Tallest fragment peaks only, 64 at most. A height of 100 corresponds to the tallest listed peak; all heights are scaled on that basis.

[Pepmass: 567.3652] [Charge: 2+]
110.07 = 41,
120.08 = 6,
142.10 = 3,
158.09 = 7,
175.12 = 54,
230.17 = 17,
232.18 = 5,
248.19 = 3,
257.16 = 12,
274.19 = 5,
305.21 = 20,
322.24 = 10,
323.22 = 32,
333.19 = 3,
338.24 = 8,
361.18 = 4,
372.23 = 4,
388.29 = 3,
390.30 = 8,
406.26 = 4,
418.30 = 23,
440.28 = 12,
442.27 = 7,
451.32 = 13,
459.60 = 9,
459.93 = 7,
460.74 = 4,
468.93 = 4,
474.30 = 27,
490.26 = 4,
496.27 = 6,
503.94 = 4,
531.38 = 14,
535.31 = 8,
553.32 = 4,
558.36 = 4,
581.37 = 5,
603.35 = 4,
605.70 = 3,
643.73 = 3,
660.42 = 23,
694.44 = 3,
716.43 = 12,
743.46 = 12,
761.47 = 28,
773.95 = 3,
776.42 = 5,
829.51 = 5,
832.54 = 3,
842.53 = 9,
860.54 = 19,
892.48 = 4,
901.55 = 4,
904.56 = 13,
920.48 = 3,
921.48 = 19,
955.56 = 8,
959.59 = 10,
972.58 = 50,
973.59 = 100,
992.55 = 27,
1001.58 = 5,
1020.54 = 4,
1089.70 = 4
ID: [TMTpro]-LIETVVR
Confidence in the match: 50%
Lower-ranked matches: [TMTpro]-LLETVVR (prob. 50%)
Precursor neutral mass: 1132.716 Da
Annotated peaks for the first candidate:
- y1-NH3, 158.09
- y1, 175.12
- y2-NH3, 257.16
- y2, 274.19
- intact tag, 305.21
- a1, 390.30
- b1, 418.30
- y4, 474.30
- b2, 531.38
- p-H2O++, 558.36
- y5, 603.35
- b3, 660.42
- y6, 716.43
- b4-H2O, 743.46
- b4, 761.47
- a5, 832.54
- b5-H2O, 842.53
- b5, 860.54

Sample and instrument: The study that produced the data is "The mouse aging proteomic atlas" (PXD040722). The sample material stems from Mus musculus. Conditions of this sample: strain: C57BL/6J; genotype: wild type; mixed in run: ages 6, 15, 24 and 30 months. Protease for the digest: trypsin. Instrument = Orbitrap Fusion Lumos.